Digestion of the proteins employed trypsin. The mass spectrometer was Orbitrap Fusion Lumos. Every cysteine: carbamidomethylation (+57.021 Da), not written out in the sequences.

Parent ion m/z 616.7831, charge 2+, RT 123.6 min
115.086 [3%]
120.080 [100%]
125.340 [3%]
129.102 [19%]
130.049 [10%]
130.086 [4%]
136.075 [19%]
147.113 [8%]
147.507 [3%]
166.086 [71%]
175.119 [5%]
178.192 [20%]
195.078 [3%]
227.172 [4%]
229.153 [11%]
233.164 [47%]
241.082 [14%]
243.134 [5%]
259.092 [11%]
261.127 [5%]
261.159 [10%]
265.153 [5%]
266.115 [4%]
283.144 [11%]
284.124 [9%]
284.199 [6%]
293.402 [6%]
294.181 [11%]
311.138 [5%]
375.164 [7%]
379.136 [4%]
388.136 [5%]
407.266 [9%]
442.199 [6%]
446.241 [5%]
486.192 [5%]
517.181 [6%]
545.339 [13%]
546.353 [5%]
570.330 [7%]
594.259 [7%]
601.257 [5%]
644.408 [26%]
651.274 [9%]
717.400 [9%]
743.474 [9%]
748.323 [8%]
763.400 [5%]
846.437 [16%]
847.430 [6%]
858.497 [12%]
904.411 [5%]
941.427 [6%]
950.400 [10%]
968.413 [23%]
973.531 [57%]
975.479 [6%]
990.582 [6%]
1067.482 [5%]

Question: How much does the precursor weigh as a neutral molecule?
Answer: Taking the proton mass 1.00728 off the m/z and then multiplying by 2 gives 1231.552 Da.

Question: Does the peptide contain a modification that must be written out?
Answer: No, none.

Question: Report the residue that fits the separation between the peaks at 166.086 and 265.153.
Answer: The distance between the peaks is 99.067, which fits the residue mass of valine (V), 99.068.

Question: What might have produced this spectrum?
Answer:
#1 FYGPEGPYGVF - very strong

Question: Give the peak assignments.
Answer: {"120.08": "imm(F)", "136.08": "imm(Y)", "166.09": "y1", "265.15": "y2", "266.12": "internal GPE-H2O", "283.14": "a2", "284.12": "internal GPE", "311.14": "b2", "375.16": "internal GPYG", "594.26": "b5", "601.26": "internal PEGPYG", "651.27": "b6", "748.32": "b7", "904.41": "y9-H2O", "950.40": "b9-H2O", "968.41": "b9", "1067.48": "b10"}